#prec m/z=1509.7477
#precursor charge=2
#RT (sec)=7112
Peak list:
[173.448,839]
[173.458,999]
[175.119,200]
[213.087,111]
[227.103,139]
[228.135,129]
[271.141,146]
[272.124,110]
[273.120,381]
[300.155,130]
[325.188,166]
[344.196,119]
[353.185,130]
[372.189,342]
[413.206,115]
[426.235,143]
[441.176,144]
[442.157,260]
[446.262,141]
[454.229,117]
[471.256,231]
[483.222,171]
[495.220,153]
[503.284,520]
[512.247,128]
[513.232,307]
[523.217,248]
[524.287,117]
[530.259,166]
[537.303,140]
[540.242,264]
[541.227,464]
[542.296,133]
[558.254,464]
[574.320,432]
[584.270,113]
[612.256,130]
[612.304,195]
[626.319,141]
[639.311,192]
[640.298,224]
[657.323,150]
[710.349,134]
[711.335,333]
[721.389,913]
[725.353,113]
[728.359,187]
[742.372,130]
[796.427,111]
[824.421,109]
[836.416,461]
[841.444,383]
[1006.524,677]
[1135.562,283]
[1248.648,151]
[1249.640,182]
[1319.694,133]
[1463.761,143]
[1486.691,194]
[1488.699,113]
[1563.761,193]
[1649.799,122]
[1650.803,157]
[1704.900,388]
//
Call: GETGNVVAIVGDGSLSGGEALEGLDFAGGELK
Estimated probability: 90%
Chemical formula: C129H208N34O49; Precursor error: -0.7 ppm; Backbone bonds with an ion: 14 of 31; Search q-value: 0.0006; Protein match: 1-deoxy-D-xylulose-5-phosphate synthase (dxs, D5RBB8); Location: 133-164; Protein's organism: Fusobacterium nucleatum; Measured neutral mass: 3017.481 Da; Residues the ladder does not order: G1-V6, V10-L15, S16-E19, G23-L24, G29-K32
Assignments:
m/z 446.262: y4
m/z 503.284: y5
m/z 574.320: y6
m/z 721.389: y7
m/z 836.416: y8
m/z 1006.524: y10
m/z 1135.562: y11
m/z 1248.648: y12
m/z 1319.694: y13
m/z 1649.799: y17
m/z 558.254: b6
m/z 657.323: b7
m/z 728.359: b8
m/z 841.444: b9
m/z 441.176: b5-H2O
m/z 442.157: b5-NH3
m/z 540.242: b6-H2O
m/z 541.227: b6-NH3
m/z 639.311: b7-H2O
m/z 640.298: b7-NH3
m/z 710.349: b8-H2O
m/z 711.335: b8-NH3
m/z 824.421: b9-NH3
m/z 530.259: a6
m/z 271.141: internal GNV
m/z 272.124: internal VGD
m/z 273.120: internal TGN
m/z 300.155: internal LEG
m/z 372.189: internal TGNV
m/z 1650.803: y17 isotope

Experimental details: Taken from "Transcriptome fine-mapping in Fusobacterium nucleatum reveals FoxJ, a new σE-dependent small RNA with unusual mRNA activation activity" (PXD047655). Source species: Fusobacterium nucleatum subsp. nucleatum ATCC 23726. Sample details: strain: ATCC 23726; material: cells; genome: NZ_CP028109.1. Cleaved with trypsin. Fragment spectra were generated by HCD and measured on Orbitrap Fusion.